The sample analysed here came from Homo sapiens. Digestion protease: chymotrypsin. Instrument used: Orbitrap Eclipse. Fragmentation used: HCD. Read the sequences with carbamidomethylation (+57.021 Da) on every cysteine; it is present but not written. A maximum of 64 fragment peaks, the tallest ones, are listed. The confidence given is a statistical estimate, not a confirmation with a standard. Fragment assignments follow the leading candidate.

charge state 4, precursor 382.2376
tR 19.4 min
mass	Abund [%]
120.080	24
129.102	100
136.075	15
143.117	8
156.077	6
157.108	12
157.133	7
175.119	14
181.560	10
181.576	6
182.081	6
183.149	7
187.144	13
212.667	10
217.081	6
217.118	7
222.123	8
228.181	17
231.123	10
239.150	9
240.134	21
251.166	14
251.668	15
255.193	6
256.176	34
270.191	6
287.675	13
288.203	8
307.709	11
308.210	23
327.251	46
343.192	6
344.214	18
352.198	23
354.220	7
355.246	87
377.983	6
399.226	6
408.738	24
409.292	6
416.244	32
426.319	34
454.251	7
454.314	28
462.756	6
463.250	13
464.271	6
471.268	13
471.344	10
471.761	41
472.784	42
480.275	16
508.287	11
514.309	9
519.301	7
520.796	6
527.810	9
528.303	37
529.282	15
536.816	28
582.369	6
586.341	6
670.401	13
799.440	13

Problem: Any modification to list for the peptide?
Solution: No, none to report.

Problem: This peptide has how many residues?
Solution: Number of residues: 13.

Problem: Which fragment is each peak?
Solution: b2-17^2+ = 120.080, a2 = 228.181, b2-17 = 239.150, b2 = 256.176, y2-18 = 270.191, y2 = 288.203, a3 = 327.251, y6^2+ = 344.214, b3 = 355.246, parent-17^4+ = 377.983, y7^2+ = 408.738, a4 = 426.319, b4 = 454.314, y8-17^2+ = 464.271, y8^2+ = 472.784, y4-17 = 514.309, y9-18^2+ = 527.810, y9-17^2+ = 528.303, y9^2+ = 536.816, b5 = 582.369, y10^2+ = 586.341, y6-17 = 670.401, y7-17 = 799.440

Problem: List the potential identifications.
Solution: RVVVQKEGVRSRL, near certain, 99%

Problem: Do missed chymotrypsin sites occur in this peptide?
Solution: Missed sites: 0.